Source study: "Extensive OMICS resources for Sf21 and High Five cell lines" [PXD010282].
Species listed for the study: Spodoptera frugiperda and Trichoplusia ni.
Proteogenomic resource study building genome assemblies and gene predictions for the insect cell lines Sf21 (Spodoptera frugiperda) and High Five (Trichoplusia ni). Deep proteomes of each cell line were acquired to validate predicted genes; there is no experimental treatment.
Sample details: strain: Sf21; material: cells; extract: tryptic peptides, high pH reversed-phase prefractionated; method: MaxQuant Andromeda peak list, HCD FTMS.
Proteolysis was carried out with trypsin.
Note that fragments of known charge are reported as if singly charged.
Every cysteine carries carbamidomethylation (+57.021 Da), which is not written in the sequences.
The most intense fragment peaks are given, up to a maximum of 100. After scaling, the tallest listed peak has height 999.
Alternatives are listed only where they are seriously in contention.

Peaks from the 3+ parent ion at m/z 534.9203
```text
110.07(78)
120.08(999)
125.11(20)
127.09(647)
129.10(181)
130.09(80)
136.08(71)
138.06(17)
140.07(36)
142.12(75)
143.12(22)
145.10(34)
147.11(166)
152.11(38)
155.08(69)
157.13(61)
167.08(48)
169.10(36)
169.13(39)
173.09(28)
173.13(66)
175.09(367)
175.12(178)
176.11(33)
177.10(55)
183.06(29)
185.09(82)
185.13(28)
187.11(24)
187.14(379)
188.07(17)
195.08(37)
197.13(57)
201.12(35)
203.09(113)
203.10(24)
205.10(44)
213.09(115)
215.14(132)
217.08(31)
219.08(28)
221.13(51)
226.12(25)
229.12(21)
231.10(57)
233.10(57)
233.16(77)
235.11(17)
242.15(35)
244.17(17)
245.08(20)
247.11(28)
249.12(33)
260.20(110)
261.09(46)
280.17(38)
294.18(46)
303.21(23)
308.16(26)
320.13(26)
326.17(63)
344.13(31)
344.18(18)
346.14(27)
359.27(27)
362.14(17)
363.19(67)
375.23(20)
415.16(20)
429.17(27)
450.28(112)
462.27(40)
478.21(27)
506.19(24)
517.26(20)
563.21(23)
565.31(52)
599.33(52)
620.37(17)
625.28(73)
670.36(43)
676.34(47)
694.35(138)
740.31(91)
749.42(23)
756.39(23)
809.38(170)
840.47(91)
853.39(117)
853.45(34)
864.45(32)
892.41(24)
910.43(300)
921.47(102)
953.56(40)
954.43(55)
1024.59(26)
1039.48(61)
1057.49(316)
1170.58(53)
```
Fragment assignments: 175.12: y(1) +R, 303.21: y(2) +K, 450.28: y(3) +F, 565.31: y(4) +D, 694.35: y(5) +E, 809.38: y(6) +D, 910.43: y(7) +T, 1057.49: y(8) +F, 1170.58: y(9) +I, 203.09: b(2) +AM, 676.34: y(5)-H2O, 1039.48: y(8)-H2O, 415.16: b(4)-H2O, 175.09: a(2), 326.17: internal-ETI-H2O, 344.13: internal-MET-H2O, 344.18: internal-ETI, 362.14: internal-MET, 120.08: Imm-F
Candidate sequences:
  AMETIFTDEDFKR	very strong
Formula: C70H107N17O24S | Monoisotopic mass: 1601.7396 Da | Precursor mass error: -0.3 ppm | Explained intensity: 39% | Neutral mass: 1601.739 Da